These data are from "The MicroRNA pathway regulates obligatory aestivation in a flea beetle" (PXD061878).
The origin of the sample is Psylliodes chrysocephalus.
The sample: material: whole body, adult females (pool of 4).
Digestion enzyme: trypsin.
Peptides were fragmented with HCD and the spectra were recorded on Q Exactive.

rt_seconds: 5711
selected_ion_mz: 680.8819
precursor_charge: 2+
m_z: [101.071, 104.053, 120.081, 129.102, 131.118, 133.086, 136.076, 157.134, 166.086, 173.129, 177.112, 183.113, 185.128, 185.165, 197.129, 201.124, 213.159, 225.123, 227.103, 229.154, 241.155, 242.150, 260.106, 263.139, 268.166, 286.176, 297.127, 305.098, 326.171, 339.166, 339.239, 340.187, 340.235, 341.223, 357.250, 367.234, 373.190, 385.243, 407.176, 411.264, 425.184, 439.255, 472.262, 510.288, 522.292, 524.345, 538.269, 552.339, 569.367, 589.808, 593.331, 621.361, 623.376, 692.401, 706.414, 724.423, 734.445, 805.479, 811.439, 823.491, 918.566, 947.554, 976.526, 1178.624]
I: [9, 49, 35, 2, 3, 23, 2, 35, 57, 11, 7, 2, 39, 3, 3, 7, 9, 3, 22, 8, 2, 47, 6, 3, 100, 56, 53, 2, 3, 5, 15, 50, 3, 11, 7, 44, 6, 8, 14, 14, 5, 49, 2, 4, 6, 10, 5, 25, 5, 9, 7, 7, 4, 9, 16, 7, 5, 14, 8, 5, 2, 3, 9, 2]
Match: ALTVPELVLQMF
How sure: 0.99
Matched intensity: 82%
Cleavages seen: 8 of 11
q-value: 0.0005
Protein: Tubulin beta chain (PSYICH_LOCUS1934, A0A9P0G891)
Measured neutral mass: 1359.749 Da
Specificity: one end was not made by the enzyme
Stretches of unproven order: A1-L2, P5-L7
Fragment matches: imm Q 101.071; imm M 104.053; imm F 120.081; a2 157.134; y1 166.086; TV-CO internal 173.129; TV-H2O internal 183.113; b2 185.128; LV-CO internal 185.165; VP internal 197.129; TV internal 201.124; LV internal 213.159; PE internal 227.103; LQ internal 242.150; QM internal 260.106; b3-H2O 268.166; b3 286.176; y2 297.127; VPE internal 326.171; PEL internal 340.187; a4 357.250; b4-H2O 367.234; LQM internal 373.190; b4 385.243; y3-H2O 407.176; y3 425.184; VPEL internal 439.255; VLQM internal 472.262; y4 538.269; PELVL internal 552.339; b6-H2O 593.331; b7-H2O 706.414; b7 724.423; b8-H2O 805.479; b8 823.491; b9-H2O 918.566